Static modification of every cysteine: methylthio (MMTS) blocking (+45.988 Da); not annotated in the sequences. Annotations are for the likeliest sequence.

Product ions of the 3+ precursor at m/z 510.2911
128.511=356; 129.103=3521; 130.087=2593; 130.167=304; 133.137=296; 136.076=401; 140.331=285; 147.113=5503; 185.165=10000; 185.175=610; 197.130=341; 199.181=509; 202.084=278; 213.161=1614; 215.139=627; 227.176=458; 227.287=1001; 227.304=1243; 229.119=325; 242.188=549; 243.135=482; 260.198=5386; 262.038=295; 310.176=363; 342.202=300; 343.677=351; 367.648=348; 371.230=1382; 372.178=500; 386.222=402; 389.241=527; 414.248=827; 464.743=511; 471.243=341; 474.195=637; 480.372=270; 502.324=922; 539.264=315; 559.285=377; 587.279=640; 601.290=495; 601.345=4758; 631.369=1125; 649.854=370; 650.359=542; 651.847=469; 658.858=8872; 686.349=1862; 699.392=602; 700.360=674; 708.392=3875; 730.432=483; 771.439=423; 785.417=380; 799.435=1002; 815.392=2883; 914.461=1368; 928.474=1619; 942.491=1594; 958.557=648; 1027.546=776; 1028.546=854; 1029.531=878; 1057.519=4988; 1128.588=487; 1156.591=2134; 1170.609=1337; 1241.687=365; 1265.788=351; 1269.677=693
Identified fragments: {"y1": 147.113, "y2": 260.198, "y3": 389.241, "y4": 502.324, "y5": 631.369, "y6": 730.432, "y8": 958.557, "y10++": 601.345, "y11++": 658.858, "y12++": 708.392, "b2": 213.161, "b6": 686.349, "b6++": 343.677, "b7": 799.435, "b9": 1027.546, "b11": 1269.677, "y1-H2O": 129.103, "y1-NH3": 130.087, "y2-H2O": 242.188, "y3-H2O": 371.230, "y11-H2O++": 649.854, "y12-H2O++": 699.392, "b3-H2O": 310.176, "a2": 185.165, "a7": 771.439, "int. EL-CO": 215.139, "int. DI": 229.119, "int. EL": 243.135, "int. IVE": 342.202, "int. ELQ[Deamidated]": 372.178, "int. VELQ[Deamidated]": 471.243, "int. DSRD": 474.195, "y11-H2O++ 13C": 650.359, "b9 13C": 1028.546}
Candidate: LVDSRDIVELQ[Deamidated]LK (almost certain)
Modified residues: deamidation on Q11
Calculated mass: 1527.8508 Da
Explained intensity: 68%
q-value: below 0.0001
Residues the ladder does not order: S4-R5

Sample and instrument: The sample derives from Arabidopsis thaliana. Protein cleavage by trypsin. The mass spectrometer used was Orbitrap Exploris 480, with HCD as the fragmentation method.